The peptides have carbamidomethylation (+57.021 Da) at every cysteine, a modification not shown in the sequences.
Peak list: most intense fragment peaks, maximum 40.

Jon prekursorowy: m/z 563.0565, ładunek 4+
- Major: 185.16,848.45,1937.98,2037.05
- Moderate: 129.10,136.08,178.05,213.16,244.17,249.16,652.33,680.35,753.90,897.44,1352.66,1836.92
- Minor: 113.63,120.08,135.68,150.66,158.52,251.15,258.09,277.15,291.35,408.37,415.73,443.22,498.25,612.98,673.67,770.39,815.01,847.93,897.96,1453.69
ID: VIVTGCLGAKEDQIREVHPK
ID confidence: 90%
Molecular formula: C97H165N29O30S | Calculated mass: 2248.1998 Da | Mass error: -1.3 ppm | Share of listed intensity explained: 49% | Backbone bonds with an ion: 5 of 19 | Source protein: Ribosomal protein uS12 methylthiotransferase RimO (rimO, P0AEI5) | Species: Escherichia coli | Residues the ladder does not order: V1-I2, G5-L7, G8-H18, P19-K20
Assigned peaks: 244.17 [y2], 753.90 [y13^2], 1836.92 [y16], 612.98 [y16^3], 1937.98 [y17], 2037.05 [y18], 213.16 [b2], 129.10 [y1-H2O], 185.16 [a2]

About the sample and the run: Species of origin: Escherichia coli. Recorded for this sample: strain: chi1488 (minicell-producing); material: minicells (cell poles); extract: anti-GFP pull-down of MS2-GFP-bound RNA, on-bead tryptic digest. Protease used: trypsin. Note that the instrument was Q Exactive Plus. Where isotope peaks gave a fragment's charge, it was converted to its singly charged m/z.